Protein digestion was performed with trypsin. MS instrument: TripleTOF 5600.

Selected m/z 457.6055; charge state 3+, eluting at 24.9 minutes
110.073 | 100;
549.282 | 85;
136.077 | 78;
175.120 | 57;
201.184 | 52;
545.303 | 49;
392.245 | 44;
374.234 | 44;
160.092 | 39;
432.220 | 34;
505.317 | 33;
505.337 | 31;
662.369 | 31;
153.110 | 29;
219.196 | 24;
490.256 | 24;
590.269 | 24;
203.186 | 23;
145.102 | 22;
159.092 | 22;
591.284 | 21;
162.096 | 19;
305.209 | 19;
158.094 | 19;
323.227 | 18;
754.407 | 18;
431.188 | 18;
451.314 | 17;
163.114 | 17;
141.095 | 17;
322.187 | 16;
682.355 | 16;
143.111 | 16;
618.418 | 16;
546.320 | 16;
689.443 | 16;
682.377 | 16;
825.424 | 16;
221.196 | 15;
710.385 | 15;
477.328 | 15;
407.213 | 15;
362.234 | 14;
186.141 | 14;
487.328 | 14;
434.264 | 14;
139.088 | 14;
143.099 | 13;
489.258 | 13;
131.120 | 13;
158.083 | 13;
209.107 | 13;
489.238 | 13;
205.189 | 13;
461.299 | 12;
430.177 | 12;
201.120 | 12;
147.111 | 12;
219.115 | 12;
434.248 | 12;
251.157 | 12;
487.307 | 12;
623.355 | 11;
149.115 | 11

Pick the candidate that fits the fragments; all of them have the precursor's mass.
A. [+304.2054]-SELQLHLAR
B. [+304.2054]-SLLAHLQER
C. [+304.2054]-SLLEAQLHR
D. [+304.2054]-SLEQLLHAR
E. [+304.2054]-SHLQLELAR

Option B. How many b and y ions does each candidate match? 2 for A, 8 for B, 4 for C, 3 for D and 2 for E.

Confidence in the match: secure
Fragment matches:
175.120	y1
432.220	y3
545.303	y4
682.355	y5
392.245	b1
505.337	b2
618.418	b3
689.443	b4
158.094	y1-NH3
487.328	b2-H2O
461.299	b6-H2O++
477.328	a2
322.187	internal LAH
110.073	Imm-H